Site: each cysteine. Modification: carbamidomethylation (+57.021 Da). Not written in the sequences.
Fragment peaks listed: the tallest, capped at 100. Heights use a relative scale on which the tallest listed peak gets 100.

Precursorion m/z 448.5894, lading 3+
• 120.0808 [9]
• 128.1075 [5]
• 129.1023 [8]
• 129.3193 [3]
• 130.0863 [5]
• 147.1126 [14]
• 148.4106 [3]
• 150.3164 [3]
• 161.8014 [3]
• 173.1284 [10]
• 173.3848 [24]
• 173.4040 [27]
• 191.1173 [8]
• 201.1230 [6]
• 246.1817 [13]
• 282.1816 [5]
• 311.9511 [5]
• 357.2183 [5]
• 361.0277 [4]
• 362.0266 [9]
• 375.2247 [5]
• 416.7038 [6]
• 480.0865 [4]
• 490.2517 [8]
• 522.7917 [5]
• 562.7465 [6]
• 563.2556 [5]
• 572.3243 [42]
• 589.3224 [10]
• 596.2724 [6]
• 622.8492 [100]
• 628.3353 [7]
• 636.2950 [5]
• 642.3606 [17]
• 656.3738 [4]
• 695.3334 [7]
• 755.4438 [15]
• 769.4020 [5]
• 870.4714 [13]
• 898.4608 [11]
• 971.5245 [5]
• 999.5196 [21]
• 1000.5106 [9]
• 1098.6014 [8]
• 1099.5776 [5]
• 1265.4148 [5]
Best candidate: VTVRGEIVDEVK, probability 99%
PTMs: none
Chemical formula: C58H102N16O20
Theoretical neutral mass: 1342.7456 Da
Share of listed intensity explained: 54%
Cleavages seen: 9 of 11
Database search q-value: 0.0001
Protein match: Large ribosomal subunit protein bL21 (rplU, A0A0D8FXW6)
Observed mass: 1342.746 Da
Stretches of unproven order: R4-E6
Peak labels: 129.10: y1-H2O, 130.09: y1-NH3, 147.11: y1, 173.13: a2, 201.12: b2, 246.18: y2, 282.18: b3-H2O, 357.22: y3-H2O, 375.22: y3, 490.25: y4, 522.79: y9^2, 572.32: y10^2, 589.32: y5, 622.85: y11^2, 642.36: b6, 755.44: b7

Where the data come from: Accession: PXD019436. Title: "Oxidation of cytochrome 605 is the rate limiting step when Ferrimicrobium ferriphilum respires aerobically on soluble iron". Taxon: Ferrimicrobium acidiphilum DSM 19497. Sample details: run type: fraction series; strain: DSM 19497; material: cells; fraction: basic reverse phase fraction 05. Proteolytic enzyme: trypsin. Spectra were acquired by HCD fragmentation; the instrument was Orbitrap Fusion.